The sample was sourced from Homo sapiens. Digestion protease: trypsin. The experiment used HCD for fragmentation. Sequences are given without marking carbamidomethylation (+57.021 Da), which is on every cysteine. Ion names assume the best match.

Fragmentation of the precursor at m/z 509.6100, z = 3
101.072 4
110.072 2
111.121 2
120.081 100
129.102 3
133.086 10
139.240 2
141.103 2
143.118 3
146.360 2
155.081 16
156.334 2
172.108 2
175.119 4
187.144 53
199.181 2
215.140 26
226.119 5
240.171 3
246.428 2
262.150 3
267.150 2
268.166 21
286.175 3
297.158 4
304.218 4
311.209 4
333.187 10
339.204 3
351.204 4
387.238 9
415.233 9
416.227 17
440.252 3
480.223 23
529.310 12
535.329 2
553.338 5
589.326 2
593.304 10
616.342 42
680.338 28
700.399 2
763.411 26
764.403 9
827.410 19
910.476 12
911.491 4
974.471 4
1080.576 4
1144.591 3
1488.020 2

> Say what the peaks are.
120.081 (imm(F)); 187.144 (a2); 616.342 (y6-CH4SO); 680.338 (y6); 215.140 (b2); 763.411 (y7-CH4SO); 480.223 (y4); 268.166 (b3-H2O); 827.410 (y7); 416.227 (y4-CH4SO); 155.081 (int(PG)); 910.476 (y8-CH4SO); 529.310 (y5-CH4SO); 593.304 (y5); 333.187 (y3); 415.233 (int(PGLF)); 553.338 (b6); 226.119 (int(APG)); 175.119 (y1); 974.471 (y8); 297.158 (y5^2); 1080.576 (y10-CH4SO); 262.150 (y2); 1144.591 (y10); 339.204 (int(LAPG)); 286.175 (b3); 440.252 (b5); 535.329 (b6-H2O); 700.399 (b7)

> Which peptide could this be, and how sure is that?
  TLAPGLFFSLM(ox)ASR 99%

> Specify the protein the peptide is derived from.
Dehydrogenase/reductase SDR family member 7B (DHRS7B, Q6IAN0), residues 302 to 315.

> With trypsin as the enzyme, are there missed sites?
No site was missed.